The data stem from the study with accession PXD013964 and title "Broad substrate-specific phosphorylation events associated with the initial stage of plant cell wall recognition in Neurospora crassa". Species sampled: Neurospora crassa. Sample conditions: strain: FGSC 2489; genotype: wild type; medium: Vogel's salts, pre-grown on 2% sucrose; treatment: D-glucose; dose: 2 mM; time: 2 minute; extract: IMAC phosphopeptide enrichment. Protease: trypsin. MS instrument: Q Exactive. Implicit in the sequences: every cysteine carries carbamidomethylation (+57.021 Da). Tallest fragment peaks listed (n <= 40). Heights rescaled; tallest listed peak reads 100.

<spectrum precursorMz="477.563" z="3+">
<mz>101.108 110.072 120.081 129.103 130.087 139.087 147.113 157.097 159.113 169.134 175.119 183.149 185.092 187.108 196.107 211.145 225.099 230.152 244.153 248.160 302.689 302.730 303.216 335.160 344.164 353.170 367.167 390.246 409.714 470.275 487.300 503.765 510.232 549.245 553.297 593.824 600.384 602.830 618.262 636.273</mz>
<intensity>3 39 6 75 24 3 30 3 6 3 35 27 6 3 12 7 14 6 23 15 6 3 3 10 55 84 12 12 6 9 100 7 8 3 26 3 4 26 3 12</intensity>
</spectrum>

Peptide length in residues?
Number of residues: 13.

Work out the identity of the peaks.
175.119 is y1, 303.216 is y2, 390.246 is y3, 487.300 is y4, 244.153 is y4++, 600.384 is y5, 225.099 is b2, 510.232 is b5, 470.275 is y4-NH3, 549.245 is b6-H2O, 636.273 is b7-H3PO4, 367.167 is b8-H3PO4++, 101.108 is immonium K, 110.072 is immonium H

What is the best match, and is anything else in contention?
HSVADGS[Phospho]PIPSKR
ID confidence: near certain, 99%